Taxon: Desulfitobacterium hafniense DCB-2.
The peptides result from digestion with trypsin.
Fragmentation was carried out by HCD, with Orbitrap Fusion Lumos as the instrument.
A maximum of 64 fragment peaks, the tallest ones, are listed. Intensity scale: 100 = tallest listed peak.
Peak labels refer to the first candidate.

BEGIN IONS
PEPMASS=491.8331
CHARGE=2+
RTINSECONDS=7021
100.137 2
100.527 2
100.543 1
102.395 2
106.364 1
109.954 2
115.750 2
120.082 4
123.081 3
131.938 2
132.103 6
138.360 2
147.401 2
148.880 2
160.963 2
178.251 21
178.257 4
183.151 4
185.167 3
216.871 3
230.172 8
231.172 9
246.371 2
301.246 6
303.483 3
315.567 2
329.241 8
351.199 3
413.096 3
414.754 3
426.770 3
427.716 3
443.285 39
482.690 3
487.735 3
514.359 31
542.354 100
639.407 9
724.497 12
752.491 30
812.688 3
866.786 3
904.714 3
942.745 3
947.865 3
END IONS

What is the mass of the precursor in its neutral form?
That works out to 981.652 Da: (m/z − 1.00728) × 2.

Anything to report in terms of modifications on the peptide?
Yes. Present: a TMT 6/10/11-plex tag on the N-terminus.

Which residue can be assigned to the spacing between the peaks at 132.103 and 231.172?
The two peaks differ by 99.069; this matches valine (V), residue mass 99.068.

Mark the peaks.
132.10	y(1)
230.17	intact tag
231.17	y(2)
301.25	a(1)
329.24	b(1)
443.29	b(2)
514.36	a(3)
542.35	b(3)
639.41	b(4)
724.50	a(5)
752.49	b(5)

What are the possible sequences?
[TMT6plex]-VNVPIVL
Estimated confidence: 0.95